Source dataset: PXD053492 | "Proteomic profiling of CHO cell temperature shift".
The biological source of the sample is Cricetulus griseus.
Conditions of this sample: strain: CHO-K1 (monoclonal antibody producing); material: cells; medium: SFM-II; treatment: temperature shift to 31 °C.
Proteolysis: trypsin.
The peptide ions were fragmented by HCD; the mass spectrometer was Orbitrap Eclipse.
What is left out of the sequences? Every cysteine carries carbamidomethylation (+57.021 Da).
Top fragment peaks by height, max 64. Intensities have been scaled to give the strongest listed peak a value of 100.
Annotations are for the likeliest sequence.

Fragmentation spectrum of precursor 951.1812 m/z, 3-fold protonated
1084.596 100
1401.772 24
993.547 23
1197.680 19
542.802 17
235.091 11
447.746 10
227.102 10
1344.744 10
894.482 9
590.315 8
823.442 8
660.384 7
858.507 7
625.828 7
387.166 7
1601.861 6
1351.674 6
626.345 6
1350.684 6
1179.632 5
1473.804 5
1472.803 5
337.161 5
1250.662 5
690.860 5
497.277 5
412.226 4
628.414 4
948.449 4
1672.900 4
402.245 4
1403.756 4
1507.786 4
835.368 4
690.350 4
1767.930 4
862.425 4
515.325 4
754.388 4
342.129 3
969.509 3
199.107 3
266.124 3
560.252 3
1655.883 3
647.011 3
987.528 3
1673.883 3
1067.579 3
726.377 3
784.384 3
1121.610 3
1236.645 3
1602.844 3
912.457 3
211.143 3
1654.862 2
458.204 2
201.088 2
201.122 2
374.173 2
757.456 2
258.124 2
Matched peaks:
| m/z | ion |
|---|---|
| 199.107 | internal PE-CO |
| 201.088 | internal AE |
| 211.143 | internal PI |
| 227.102 | internal PE |
| 258.124 | internal WA |
| 266.124 | b3 |
| 337.161 | b4 |
| 387.166 | internal WAE |
| 402.245 | y3 |
| 412.226 | b8++ |
| 447.746 | b9++ |
| 458.204 | internal WAEA |
| 497.277 | b10++ |
| 515.325 | y4 |
| 542.802 | y9++ |
| 590.315 | b11++ |
| 625.828 | b12++ |
| 628.414 | y5 |
| 660.384 | b7 |
| 690.350 | b13++ |
| 754.388 | b15++ |
| 757.456 | y6 |
| 823.442 | b8 |
| 858.507 | y7 |
| 894.482 | b9 |
| 987.528 | y8 |
| 993.547 | b10 |
| 1067.579 | y9-NH3 |
| 1084.596 | y9 |
| 1179.632 | b11 |
| 1197.680 | y10 |
| 1250.662 | b12 |
| 1344.744 | y11 |
| 1401.772 | y12 |
| 1472.803 | y13 |
| 1473.804 | y13 M+1 |
| 1507.786 | b15 |
| 1601.861 | y14 |
| 1654.862 | b16 |
| 1655.883 | y15-NH3 |
| 1672.900 | y15 |
| 1767.930 | b17 |
Call: GHAAPILYAVWAEAGFLPETELLNLR
Estimated confidence: 90%
PTMs: none; Chemical formula: C134H203N33O36; Precursor mass error: +5.2 ppm; Backbone bonds with an ion: 19 of 25; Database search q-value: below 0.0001; Source protein: Transketolase (Tkt, G3GUU5); Protein's organism: Cricetulus griseus; Neutral mass: 2850.522 Da